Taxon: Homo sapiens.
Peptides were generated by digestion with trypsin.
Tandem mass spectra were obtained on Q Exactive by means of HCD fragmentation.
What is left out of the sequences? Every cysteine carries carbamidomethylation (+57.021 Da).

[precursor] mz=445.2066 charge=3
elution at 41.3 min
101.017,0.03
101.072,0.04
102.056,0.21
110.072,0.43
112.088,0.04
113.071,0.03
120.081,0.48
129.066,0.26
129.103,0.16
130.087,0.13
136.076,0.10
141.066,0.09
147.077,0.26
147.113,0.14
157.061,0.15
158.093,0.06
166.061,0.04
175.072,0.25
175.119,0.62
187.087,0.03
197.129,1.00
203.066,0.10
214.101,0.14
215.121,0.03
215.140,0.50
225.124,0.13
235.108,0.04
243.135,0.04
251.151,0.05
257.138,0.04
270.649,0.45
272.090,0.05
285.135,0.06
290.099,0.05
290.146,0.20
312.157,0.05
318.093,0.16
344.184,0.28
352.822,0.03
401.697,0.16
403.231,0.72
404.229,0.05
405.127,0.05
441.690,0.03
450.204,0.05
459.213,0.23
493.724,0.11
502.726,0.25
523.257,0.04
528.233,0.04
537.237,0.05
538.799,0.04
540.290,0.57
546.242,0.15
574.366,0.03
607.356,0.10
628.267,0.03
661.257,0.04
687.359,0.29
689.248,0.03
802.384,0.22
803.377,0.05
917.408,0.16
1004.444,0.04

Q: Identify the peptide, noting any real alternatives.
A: ELSSDDFHLDR (very strong)

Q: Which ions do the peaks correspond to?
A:
403.231 y3
175.119 y1
540.290 y4
215.140 a2
120.081 F immonium
270.649 y4++
110.072 H immonium
687.359 y5
344.184 y5++
147.077 SS-CO internal
502.726 y8++
175.072 SS internal
459.213 y7++
802.384 y6
102.056 a1
290.146 y2
917.408 y7
318.093 SDD internal
401.697 y6++
157.061 SS-H2O internal
546.242 y9++
225.124 b2-H2O
493.724 y8-H2O++
203.066 SD internal
285.135 FH internal
158.093 y1-NH3
272.090 SSD-H2O internal
537.237 y9-H2O++
290.099 SSD internal
312.157 b3-H2O
450.204 y7-H2O++
405.127 SSDD internal
251.151 HL internal
243.135 b2
1004.444 y8
112.088 R-NH3 immonium
257.138 FH-CO internal

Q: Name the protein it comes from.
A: Golgi apparatus protein 1 (GLG1, Q92896), residues 300 to 310.

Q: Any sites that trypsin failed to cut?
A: None were missed.

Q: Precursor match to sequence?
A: The theoretical m/z is 445.2055, which gives an error of +2.5 ppm.

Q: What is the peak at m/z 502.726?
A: Assignment for m/z 502.726: y8++, i.e. the last 8 residues (SDDFHLDR), charge 2+.